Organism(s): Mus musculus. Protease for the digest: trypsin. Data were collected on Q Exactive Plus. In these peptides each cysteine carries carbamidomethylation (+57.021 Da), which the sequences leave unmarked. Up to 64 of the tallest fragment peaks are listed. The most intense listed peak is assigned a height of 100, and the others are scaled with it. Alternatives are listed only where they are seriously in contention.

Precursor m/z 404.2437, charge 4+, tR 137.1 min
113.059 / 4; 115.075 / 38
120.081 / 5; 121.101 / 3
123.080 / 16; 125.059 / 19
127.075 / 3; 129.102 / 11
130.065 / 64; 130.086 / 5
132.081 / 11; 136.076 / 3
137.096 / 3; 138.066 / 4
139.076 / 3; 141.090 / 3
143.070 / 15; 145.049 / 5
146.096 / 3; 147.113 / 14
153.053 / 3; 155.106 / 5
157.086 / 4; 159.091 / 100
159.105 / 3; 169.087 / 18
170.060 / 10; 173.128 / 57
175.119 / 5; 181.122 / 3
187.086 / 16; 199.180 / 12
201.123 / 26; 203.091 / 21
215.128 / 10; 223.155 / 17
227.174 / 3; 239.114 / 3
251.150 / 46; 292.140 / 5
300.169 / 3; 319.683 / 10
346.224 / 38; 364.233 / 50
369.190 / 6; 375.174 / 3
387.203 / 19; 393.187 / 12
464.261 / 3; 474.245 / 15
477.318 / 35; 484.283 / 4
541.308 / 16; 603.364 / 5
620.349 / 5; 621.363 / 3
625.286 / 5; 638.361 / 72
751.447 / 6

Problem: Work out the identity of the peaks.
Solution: 147.11 = y1 +K, 484.28 = y4 +HTV, 541.31 = y5 +G, 638.36 = y6 +P, 319.68 = y6++, 751.45 = y7 +L, 251.15 = b2 +HL, 364.23 = b3 +I, 477.32 = b4 +L, 129.10 = y1-H2O, 130.09 = y1-NH3, 620.35 = y6-H2O, 346.22 = b3-H2O, 223.16 = a2, 173.13 = int. SL-CO, 199.18 = int. LI-CO, 201.12 = int. SL, 227.17 = int. LI, 239.11 = int. HT, 292.14 = int. PGH, 300.17 = int. LW, 369.19 = int. LWS-H2O, 387.20 = int. LWS, 393.19 = int. PGHT, 159.09 = imm(W)

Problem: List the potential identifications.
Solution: HLILWSLLPGHTVK
P(correct): 99%

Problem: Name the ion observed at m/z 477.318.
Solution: The m/z 477.318 peak is b4, meaning the first 4 residues (HLIL), charge 1+.

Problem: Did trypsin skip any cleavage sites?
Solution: No.